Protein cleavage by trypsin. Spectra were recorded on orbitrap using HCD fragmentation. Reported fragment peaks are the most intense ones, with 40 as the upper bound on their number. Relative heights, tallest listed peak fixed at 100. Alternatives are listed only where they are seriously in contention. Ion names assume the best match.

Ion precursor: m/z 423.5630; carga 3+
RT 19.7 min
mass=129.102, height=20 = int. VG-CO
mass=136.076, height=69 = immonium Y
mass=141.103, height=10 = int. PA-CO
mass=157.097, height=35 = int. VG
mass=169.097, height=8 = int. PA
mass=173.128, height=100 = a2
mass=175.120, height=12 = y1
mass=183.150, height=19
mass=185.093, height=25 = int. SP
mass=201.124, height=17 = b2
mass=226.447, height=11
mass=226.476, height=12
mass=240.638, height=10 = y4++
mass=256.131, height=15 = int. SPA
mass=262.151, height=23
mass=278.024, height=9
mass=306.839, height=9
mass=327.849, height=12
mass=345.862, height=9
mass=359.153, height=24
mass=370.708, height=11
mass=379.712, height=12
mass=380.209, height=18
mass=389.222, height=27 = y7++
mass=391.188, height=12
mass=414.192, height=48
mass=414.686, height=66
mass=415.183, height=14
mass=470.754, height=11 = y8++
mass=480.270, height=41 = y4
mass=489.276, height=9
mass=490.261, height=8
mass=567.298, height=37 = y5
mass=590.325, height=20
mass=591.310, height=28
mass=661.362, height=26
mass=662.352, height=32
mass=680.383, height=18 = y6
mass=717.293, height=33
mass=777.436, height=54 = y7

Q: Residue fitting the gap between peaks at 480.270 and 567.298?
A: They sit 87.028 apart, and that matches serine (S) (residue mass 87.032).

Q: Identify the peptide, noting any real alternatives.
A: TVGAYPLSPAHR
Confidence: 99%

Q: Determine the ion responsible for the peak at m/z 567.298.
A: The annotation at m/z 567.298 is y5, which stands for the last 5 residues (SPAHR), charge 1+.

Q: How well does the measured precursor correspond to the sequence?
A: Since the calculated m/z is 423.5630, the error works out to -0.1 ppm.

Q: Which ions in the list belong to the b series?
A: b2.

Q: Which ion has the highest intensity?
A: The peak at m/z 173.128 is assigned to a2, which represents the first 2 residues (TV), charge 1+, minus CO.